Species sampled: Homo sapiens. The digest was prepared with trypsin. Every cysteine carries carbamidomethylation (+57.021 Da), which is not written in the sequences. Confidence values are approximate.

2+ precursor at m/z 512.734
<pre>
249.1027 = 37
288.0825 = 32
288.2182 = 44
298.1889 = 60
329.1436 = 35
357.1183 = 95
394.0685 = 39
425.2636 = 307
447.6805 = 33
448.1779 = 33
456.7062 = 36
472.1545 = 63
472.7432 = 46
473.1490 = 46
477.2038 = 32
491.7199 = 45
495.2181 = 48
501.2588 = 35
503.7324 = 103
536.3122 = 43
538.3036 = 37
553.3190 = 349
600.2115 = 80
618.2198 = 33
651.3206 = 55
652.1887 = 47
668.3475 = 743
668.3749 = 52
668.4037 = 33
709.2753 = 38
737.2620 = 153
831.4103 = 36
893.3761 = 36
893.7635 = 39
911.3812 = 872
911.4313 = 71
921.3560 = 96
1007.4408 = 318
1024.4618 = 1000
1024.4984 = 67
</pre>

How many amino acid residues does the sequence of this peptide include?
Length: 7 residues.

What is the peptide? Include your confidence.
LY[+79.9663]DQHIR
Match probability: 99%

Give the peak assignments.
[(425.2636, "y3"), (553.3190, "y4"), (668.3475, "y5"), (911.3812, "y6"), (357.1183, "b2"), (472.1545, "b3"), (600.2115, "b4"), (737.2620, "b5"), (651.3206, "y5-17"), (893.3761, "y6-18"), (447.6805, "y6-17^2"), (709.2753, "a5"), (503.7324, "precursor-18^2"), (1024.4618, "precursor"), (448.1779, "y6-17^2 13C")]